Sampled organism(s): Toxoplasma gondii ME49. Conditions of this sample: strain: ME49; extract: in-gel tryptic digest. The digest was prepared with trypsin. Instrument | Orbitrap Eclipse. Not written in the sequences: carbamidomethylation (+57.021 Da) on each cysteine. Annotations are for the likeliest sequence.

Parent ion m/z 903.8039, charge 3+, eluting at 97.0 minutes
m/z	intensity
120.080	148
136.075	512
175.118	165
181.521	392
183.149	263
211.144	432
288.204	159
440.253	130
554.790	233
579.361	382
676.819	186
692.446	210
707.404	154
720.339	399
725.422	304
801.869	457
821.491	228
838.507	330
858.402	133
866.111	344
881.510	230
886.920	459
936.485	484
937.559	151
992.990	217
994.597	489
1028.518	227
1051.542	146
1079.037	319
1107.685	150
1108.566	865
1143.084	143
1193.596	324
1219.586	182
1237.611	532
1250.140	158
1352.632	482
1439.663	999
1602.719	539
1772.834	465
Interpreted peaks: y1 175.118 | y2 288.204 | y4 579.361 | y5 692.446 | y6 821.491 | y8 1051.542 | y9 1108.566 | y9++ 554.790 | y10 1237.611 | y11 1352.632 | y11++ 676.819 | y12 1439.663 | y12++ 720.339 | y13 1602.719 | y13++ 801.869 | y14++ 858.402 | y15 1772.834 | y15++ 886.920 | y17++ 992.990 | y18++ 1028.518 | y19++ 1079.037 | y20++ 1143.084 | y21++ 1193.596 | y22++ 1250.140 | y23+++ 866.111 | b2 211.144 | b7 725.422 | b8 838.507 | b9 937.559 | b10 994.597 | b11 1107.685 | y10-H2O 1219.586 | b7-H2O 707.404 | a2 183.149 | int PLTQ 440.253 | imm Y 136.075
Candidate: LPLTQTALVGLYSDEGDDELYKLR (very high)
Mods: none
Elemental formula: C121H193N29O41
Precursor error: -0.4 ppm
Intensity explained: 90%
Bond coverage: 21 of 23
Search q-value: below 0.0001
Species: Toxoplasma gondii